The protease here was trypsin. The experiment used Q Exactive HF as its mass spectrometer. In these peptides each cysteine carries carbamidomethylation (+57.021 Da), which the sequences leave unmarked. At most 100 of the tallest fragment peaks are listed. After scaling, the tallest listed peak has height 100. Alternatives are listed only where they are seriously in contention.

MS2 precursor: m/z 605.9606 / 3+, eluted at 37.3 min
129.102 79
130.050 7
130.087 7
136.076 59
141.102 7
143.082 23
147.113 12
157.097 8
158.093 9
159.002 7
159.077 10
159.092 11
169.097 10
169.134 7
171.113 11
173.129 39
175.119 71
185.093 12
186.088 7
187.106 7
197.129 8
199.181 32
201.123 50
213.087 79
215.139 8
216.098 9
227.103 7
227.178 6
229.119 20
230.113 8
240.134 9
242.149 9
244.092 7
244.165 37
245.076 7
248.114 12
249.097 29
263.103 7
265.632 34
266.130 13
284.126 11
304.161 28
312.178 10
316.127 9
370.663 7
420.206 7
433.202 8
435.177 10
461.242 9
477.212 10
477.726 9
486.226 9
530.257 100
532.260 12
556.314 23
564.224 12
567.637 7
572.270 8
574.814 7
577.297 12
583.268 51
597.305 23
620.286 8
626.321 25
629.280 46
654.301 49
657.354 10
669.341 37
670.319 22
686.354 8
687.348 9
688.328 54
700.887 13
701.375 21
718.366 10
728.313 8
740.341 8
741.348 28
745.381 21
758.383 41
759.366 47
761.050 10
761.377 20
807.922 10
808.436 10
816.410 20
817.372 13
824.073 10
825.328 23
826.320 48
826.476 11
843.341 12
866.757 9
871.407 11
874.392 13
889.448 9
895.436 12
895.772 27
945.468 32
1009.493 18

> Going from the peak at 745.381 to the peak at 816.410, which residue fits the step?
Subtraction gives 71.029, which matches the residue mass of alanine (A) (71.037).

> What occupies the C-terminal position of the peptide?
R, arginine.

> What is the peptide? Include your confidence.
1) KFSDVPAAEIEGMEHR 99%

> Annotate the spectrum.
175.12 (y1) | 312.18 (y2) | 572.27 (y4) | 629.28 (y5) | 871.41 (y7) | 620.29 (y11++) | 577.30 (b5) | 745.38 (b7) | 816.41 (b8) | 945.47 (b9) | 688.33 (b13++) | 158.09 (y1-NH3) | 370.66 (y6-H2O++)

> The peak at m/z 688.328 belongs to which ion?
m/z 688.328 represents b13++, namely the first 13 residues (KFSDVPAAEIEGM), charge 2+.

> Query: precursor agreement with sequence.
The calculated m/z equals 605.9613; accordingly, the error equals -1.2 ppm.

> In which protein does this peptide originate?
DSBA-like thioredoxin domain-containing protein (FRAAL3712, Q0RJF7), residues 62 to 77.